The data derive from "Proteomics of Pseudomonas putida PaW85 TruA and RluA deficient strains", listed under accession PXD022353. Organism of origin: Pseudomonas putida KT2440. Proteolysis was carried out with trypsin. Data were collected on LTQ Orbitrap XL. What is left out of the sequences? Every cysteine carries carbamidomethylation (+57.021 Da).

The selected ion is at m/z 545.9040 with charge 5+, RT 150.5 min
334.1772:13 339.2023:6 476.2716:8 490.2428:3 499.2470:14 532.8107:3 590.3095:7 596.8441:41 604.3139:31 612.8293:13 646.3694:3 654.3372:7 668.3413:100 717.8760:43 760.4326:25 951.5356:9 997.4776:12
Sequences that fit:
* FRDAVAAEHPLQVVGAINANHALLAK - 90%
Modified residues: none | Theoretical neutral mass: 2724.4824 Da | Precursor mass error: +0.5 ppm | Cleavages seen: 8 of 25 | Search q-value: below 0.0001 | Protein match: 2-methylisocitrate lyase (prpB, Q88KF6) | Precursor neutral mass: 2724.484 Da | Order taken from the database: F1-A4, V5-H9, P10-L11, G15-A16, N18-K26
Ions assigned: int PLQ (339.2023) | y9(2+) (476.2716) | b4 (490.2428) | b9(2+) (499.2470) | y10(2+) (532.8107) | y12(2+) (596.8441) | b11(2+) (604.3139) | y13(2+) (646.3694) | b12(2+) (668.3413) | b13(2+) (717.8760) | y9 (951.5356) | b9 (997.4776)